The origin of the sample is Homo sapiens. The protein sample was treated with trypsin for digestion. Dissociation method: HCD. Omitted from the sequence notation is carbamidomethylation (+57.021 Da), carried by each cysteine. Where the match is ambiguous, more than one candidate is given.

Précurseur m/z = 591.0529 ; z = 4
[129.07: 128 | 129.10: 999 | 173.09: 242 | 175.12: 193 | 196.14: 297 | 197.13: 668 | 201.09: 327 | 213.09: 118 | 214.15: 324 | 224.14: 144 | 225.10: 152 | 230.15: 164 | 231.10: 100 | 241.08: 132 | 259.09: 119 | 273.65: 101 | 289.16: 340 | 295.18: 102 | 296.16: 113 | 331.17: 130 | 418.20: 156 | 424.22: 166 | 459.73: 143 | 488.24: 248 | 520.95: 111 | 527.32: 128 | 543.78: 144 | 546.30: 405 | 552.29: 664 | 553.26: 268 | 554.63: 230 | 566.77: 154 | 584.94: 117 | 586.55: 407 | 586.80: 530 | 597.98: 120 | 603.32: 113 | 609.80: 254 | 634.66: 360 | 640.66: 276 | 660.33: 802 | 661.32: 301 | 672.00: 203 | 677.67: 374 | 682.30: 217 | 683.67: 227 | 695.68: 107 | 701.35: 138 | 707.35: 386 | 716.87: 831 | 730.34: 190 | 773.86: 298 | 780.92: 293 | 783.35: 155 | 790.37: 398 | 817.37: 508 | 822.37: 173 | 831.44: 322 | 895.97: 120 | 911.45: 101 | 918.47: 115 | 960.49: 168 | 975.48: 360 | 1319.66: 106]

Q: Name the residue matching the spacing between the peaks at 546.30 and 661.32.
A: That is a gap of 115.02, so it matches aspartate (D) (residue mass 115.03).

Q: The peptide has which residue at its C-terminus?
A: It is arginine (R).

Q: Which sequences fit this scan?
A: QLAEEETKITDKGKEDKENR
Confidence: secure

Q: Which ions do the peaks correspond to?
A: y(1) at 175.12, y(2) at 289.16, y(3) at 418.20, y(4) at 546.30, y(4)(2+) at 273.65, y(5) at 661.32, y(5)(2+) at 331.17, y(6) at 790.37, y(7) at 918.47, y(7)(2+) at 459.73, y(8) at 975.48, y(8)(2+) at 488.24, y(9)(2+) at 552.29, y(10)(2+) at 609.80, y(11) at 1319.66, y(11)(2+) at 660.33, y(12)(2+) at 716.87, y(13)(2+) at 780.92, y(13)(3+) at 520.95, y(14)(2+) at 831.44, y(14)(3+) at 554.63, y(15)(2+) at 895.97, y(16)(2+) at 960.49, y(16)(3+) at 640.66, y(17)(3+) at 683.67, y(18)(3+) at 707.35, y(9)-NH3(2+) at 543.78, b(2)-H2O at 224.14, b(3)-H2O at 295.18, b(3)-NH3 at 296.16, b(4)-H2O at 424.22, b(5)-H2O at 553.26, b(6)-H2O at 682.30, b(7)-H2O at 783.35, b(8)-H2O at 911.45, a(2) at 214.15, prec-H2O(4+) at 586.55, prec-NH3(4+) at 586.80, int AE-CO at 173.09, int AE at 201.09, int ET-H2O at 213.09, int TK at 230.15, int ET at 231.10, int EE-H2O at 241.08, int EE at 259.09